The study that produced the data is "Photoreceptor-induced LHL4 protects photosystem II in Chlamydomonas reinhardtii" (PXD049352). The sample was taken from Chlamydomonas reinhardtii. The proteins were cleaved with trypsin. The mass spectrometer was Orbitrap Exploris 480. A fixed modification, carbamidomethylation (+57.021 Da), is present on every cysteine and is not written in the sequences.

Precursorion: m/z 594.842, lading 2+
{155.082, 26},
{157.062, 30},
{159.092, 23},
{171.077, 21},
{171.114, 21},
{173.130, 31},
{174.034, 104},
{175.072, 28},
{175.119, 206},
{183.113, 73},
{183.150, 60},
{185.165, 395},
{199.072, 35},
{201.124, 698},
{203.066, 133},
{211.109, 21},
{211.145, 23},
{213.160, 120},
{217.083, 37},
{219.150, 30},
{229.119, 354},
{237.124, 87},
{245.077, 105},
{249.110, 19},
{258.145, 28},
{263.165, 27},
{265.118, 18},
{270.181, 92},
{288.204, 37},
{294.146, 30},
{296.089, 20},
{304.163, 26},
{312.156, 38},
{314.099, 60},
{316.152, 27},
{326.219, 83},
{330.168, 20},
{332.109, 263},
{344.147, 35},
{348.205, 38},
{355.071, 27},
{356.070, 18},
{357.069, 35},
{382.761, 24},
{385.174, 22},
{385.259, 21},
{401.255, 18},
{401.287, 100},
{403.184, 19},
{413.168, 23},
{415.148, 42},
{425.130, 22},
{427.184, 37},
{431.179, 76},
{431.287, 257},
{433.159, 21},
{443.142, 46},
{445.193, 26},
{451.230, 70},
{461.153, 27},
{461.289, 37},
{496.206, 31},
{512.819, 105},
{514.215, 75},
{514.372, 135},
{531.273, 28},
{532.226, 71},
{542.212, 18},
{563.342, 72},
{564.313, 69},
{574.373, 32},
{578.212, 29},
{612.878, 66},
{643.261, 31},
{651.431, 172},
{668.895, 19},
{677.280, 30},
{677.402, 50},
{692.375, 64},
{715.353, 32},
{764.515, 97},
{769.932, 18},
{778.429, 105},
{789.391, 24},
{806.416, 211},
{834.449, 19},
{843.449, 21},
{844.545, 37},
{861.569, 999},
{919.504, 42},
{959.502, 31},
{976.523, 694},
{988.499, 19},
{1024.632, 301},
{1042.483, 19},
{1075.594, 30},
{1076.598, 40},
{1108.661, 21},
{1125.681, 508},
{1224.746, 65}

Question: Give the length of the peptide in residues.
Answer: The peptide has 10 residues.

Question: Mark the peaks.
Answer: 175.119 = y1 +R | 304.163 = y2 +E | 451.230 = y3 +F | 564.313 = y4 +L | 692.375 = y5 +Q | 806.416 = y6 +N | 919.504 = y7 +L | 976.523 = y8 +G | 1075.594 = y9 +V | 213.160 = b2 +LV | 270.181 = b3 +G | 789.391 = y6-17 | 959.502 = y8-17 | 185.165 = a2 | 1076.598 = y9+i

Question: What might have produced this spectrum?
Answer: {"LVGLNQLFER": "99%"}
Probable second peptide in the scan: VESDEVTYPLHIILR (3+, m/z 595.32): 229.119 = b2 | 288.204 = y2 | 316.152 = b3 | 401.287 = y3 | 431.179 = b4 | 514.372 = y4 | 651.431 = y5 | 764.515 = y6 | 861.569 = y7 | 1024.632 = y8 | 1125.681 = y9 | 1224.746 = y10